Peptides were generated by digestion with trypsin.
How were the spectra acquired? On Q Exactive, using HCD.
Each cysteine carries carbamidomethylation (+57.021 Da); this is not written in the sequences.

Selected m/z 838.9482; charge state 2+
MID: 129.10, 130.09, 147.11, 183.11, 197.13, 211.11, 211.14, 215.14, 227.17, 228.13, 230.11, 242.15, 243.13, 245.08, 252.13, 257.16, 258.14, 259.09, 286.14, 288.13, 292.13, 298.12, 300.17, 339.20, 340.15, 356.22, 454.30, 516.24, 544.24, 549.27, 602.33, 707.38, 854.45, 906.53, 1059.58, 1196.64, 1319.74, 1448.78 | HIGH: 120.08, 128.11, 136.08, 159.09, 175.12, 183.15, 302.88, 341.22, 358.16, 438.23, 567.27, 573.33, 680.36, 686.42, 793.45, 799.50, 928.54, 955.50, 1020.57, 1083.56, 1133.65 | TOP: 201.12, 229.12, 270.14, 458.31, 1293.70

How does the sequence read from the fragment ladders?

Precursor record: m/z 838.9482 | charge 2+ | neutral mass 1675.882 Da.

y ladder, read from the C-terminal end, beginning with water plus a proton (19.018):
y1 147.11: +128.09 = K
y3 438.23: +291.12 = a gap (could be Q + Y, in either order)
y4 567.27: +129.04 = E
y5 680.36: +113.09 = L/I
y6 793.45: +113.09 = L/I
y7 906.53: +113.08 = L/I
y8 1020.57: +114.04 = N
y9 1133.65: +113.08 = L/I
y10 1319.74: +186.09 = W
y11 1448.78: +129.04 = E
Remainder from the last y ion to MH+: 228.11 = a gap (could be D + L/I, or E + V, or M + P, in either order)

b ions: N-terminus first, starting mass one proton (1.007):
b2 229.12: +228.11 = a gap (could be D + L/I, or E + V, or M + P, in either order)
b3 358.16: +129.04 = E
b4 544.24: +186.08 = W

Together the steps give {228.11}EWLNLLLE{291.12}K, with each open stretch written as its mass. Leu and Ile weigh the same, so both are written L.

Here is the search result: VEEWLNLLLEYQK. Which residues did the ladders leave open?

VE weighs 228.111, for the gap of 228.11.
YQ weighs 291.122, for the gap of 291.12.
Whole peptide: calculated 1675.882 Da, measured 1675.882.

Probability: 0.99
Ions assigned: 129.10 is y1-H2O, 130.09 is y1-NH3, 136.08 is imm(Y), 147.11 is y1, 159.09 is imm(W), 201.12 is a2, 211.11 is b2-H2O, 229.12 is b2, 257.16 is y2-H2O, 258.14 is y2-NH3, 340.15 is b3-H2O, 341.22 is int. LNL, 356.22 is int. LLE, 358.16 is b3, 438.23 is y3, 454.30 is int. LNLL, 516.24 is a4, 544.24 is b4, 549.27 is y4-H2O, 567.27 is y4, 680.36 is y5, 793.45 is y6, 906.53 is y7, 1020.57 is y8, 1133.65 is y9, 1319.74 is y10, 1448.78 is y11